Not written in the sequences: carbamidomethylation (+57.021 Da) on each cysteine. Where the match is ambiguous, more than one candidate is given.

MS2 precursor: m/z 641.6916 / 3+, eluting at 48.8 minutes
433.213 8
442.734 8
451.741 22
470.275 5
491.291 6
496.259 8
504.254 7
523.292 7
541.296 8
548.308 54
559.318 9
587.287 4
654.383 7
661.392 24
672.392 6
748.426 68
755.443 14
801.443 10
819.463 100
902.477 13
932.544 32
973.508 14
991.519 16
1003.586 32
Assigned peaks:
491.291  y5+
548.308  y6+
661.392  y7+
748.426  y8+
819.463  y9+
932.544  y10+
1003.586  y11+
559.318  b6+
672.392  b7+
991.519  b10+
654.383  b7-H2O+
755.443  b8-H2O+
902.477  b9-H2O+
973.508  b10-H2O+
433.213  internal ALTM[Oxidation]
First choice: TTLTAALTM[Oxidation]ALASIGSSVAK 0.90
PTMs: oxidation on M9
Calculated monoisotopic mass: 1922.0394 Da
Mass error: +7.0 ppm
Bonds covered: 9 of 19
Precursor neutral mass: 1922.053 Da
Residues whose order the peaks leave open: T1-A6, T8-M9, S16-K20

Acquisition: Sampled organism(s): Arabidopsis thaliana. Peptides were produced with trypsin as the protease. What were the spectra measured on? Q Exactive.